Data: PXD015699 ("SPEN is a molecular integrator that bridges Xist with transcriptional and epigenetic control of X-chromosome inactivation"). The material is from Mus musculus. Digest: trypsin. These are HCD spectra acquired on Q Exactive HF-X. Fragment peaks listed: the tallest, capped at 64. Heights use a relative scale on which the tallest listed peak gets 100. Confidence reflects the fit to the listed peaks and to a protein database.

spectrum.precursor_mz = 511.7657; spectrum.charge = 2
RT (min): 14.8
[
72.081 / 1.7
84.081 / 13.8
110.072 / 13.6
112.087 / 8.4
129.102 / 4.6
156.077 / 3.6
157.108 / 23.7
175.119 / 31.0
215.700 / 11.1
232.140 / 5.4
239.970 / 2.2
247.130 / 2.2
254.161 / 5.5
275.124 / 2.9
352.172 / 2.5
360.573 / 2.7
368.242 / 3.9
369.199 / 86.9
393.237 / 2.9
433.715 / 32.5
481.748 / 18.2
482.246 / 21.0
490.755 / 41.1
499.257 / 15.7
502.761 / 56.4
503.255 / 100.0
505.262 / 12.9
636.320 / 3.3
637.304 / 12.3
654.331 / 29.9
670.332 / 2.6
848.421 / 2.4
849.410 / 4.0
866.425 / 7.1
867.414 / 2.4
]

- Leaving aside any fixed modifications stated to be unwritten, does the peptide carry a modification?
  Modifications to report: none.

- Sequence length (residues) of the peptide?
  It has 8 residues.

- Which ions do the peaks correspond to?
  175.119 y1+ +R, 232.140 y2+ +G, 369.199 y3+ +H, 866.425 y7+, 433.715 y7++, 254.161 b2+ +RP, 654.331 b5+ +RED, 157.108 y1-H2O+, 352.172 y3-NH3+, 393.237 b3-NH3+, 636.320 b5-H2O+, 637.304 b5-NH3+, 502.761 prec-H2O++, 503.255 prec-NH3++, 110.072 H immonium, 112.087 R-NH3 immonium

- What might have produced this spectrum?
  RPREDHGR
Estimated confidence: 99%

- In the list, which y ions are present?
  y1, y2, y3 and y7.

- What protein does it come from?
  Heterogeneous nuclear ribonucleoprotein U (Hnrnpu, Q8VEK3), residues 224 to 231.

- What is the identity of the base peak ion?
  The annotation at m/z 503.255 is prec-NH3++, which stands for the whole peptide after loss of ammonia.